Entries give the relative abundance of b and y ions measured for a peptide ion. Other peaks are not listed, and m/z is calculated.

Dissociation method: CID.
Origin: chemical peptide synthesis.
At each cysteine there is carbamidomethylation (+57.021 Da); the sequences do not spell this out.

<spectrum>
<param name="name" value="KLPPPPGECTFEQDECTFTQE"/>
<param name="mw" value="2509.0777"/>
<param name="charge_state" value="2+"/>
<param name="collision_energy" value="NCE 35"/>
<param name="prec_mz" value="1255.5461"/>
<mass>377.167 436.292 524.235 533.345 625.283 687.419 785.313 798.872 816.461 863.393 914.356 943.408 976.492 993.932 1029.383 1067.466 1077.540 1117.990 1157.442 1182.020 1224.608 1286.484 1353.651 1433.553 1481.709 1534.600 1596.736 1694.631 1725.779 1823.673 1885.810 1977.748 1986.857</mass>
<int>4 2 5 1 6 1 9 2 5 2 5 5 7 12 6 57 10 35 12 100 40 8 25 4 20 3 20 5 20 2 16 7 11</int>
<ann>"y3+" "b4+" "y4+" "b5+" "y5+" "b7+" "y6+" "b14++" "b8+" "b15++" "y7+" "b16++" "b9+" "b17++" "y8+" "b18++" "b10+" "b19++" "y9+" "b20++" "b11+" "y10+" "b12+" "y11+" "b13+" "y12+" "b14+" "y13+" "b15+" "y14+" "b16+" "y16+" "b17+"</ann>
</spectrum>

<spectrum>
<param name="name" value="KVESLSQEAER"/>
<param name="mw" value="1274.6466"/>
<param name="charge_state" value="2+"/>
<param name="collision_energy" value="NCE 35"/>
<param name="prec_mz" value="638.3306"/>
<mass>228.171 304.162 322.684 357.213 375.199 444.245 486.753 504.241 557.329 574.283 632.300 644.361 719.332 772.420 832.416 901.463 919.448 972.500 1048.491 1101.542 1147.559</mass>
<int>4 3 2 8 13 3 2 10 17 2 4 1 68 3 21 12 58 3 100 9 55</int>
<ann>"b2+" "y2+" "b6++" "b3+" "y3+" "b4+" "b9++" "y4+" "b5+" "y10++" "y5+" "b6+" "y6+" "b7+" "y7+" "b8+" "y8+" "b9+" "y9+" "b10+" "y10+"</ann>
</spectrum>

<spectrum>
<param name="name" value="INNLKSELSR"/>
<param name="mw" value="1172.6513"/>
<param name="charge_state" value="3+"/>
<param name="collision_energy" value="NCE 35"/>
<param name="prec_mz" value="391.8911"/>
<mass>228.134 252.642 262.151 292.182 296.158 335.698 342.177 360.206 375.235 400.219 416.748 455.261 456.761 473.769 504.278 530.791 591.310</mass>
<int>11 1 4 1 3 2 3 7 11 1 10 2 2 89 3 100 7</int>
<ann>"b2+" "y4++" "y2+" "b5++" "y5++" "b6++" "b3+" "y6++" "y3+" "b7++" "y7++" "b4+" "b8++" "y8++" "y4+" "y9++" "y5+"</ann>
</spectrum>

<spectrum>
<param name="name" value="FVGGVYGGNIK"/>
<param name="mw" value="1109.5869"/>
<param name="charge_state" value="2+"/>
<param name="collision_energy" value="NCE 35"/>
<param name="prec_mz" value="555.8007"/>
<mass>247.144 304.166 361.187 431.261 432.732 460.255 482.267 488.283 623.319 651.346 680.340 750.414 807.436 864.457 963.526 964.489</mass>
<int>21 3 6 2 14 25 2 12 7 47 1 5 5 100 1 3</int>
<ann>"b2+" "b3+" "b4+" "y4+" "y9++" "b5+" "y10++" "y5+" "b6+" "y6+" "b7+" "y7+" "y8+" "y9+" "y10+" "b10+"</ann>
</spectrum>

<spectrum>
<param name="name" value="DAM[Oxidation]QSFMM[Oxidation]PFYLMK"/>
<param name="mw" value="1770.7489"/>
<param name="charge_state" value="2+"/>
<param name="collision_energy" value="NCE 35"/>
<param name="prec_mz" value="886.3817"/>
<mass>278.153 334.107 391.237 462.165 473.232 549.197 554.301 612.287 696.266 701.369 719.832 793.350 798.422 827.306 828.868 945.457 974.342 1071.394 1076.498 1218.463 1223.566 1310.598 1381.526 1438.657 1494.610 1625.651</mass>
<int>10 10 24 9 1 15 15 1 10 12 5 51 100 5 21 4 35 5 49 11 51 45 27 18 24 16</int>
<ann>"y2+" "b3+" "y3+" "b4+" "y7++" "b5+" "y4+" "y9++" "b6+" "y5+" "y11++" "y12++" "y6+" "b7+" "y13++" "y7+" "b8+" "b9+" "y8+" "b10+" "y9+" "y10+" "b11+" "y11+" "b12+" "b13+"</ann>
</spectrum>

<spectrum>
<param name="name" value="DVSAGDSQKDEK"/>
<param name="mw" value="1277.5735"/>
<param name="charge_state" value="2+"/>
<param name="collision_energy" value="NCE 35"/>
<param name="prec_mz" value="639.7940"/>
<mass>215.103 276.155 391.182 425.201 430.193 444.707 453.712 489.230 502.220 519.277 532.746 545.220 566.741 582.281 632.252 734.368 849.395 888.406 906.416 977.453 1003.433 1064.485 1132.475</mass>
<int>2 40 18 3 3 2 10 11 11 3 100 5 19 71 8 31 18 13 44 16 94 19 27</int>
<ann>"b2+" "y2+" "y3+" "y7++" "b5+" "b9++" "y8++" "y9++" "b10++" "y4+" "y10++" "b6+" "b11++" "y11++" "b7+" "y6+" "y7+" "b9+" "y8+" "y9+" "b10+" "y10+" "b11+"</ann>
</spectrum>